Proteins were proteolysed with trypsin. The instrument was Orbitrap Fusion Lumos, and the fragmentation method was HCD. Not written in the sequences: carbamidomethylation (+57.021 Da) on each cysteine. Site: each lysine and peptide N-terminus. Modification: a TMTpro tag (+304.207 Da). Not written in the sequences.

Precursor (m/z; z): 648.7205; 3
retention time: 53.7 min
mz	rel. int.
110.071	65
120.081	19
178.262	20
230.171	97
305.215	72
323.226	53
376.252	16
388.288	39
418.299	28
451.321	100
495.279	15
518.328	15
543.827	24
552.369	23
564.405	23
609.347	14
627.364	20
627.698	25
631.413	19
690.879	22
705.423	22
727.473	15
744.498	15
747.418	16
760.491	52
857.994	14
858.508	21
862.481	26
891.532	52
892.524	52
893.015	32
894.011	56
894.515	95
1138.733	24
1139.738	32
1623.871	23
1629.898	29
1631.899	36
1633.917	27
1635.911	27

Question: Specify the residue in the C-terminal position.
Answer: Residue: lysine (K).

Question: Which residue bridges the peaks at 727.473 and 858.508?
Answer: The observed gap, 131.035, agrees with the residue mass of methionine (M), 131.040.

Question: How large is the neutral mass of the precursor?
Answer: From (m/z − 1.00728) × 3 we get 1943.140 Da.

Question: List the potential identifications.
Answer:
- GKYEMYLK (secure)

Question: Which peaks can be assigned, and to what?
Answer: 305.215 = intact tag | 451.321 = y1 | 543.827 = b4^2 | 564.405 = y2 | 609.347 = b5^2 | 690.879 = b6^2 | 727.473 = y3 | 747.418 = b7^2 | 858.508 = y4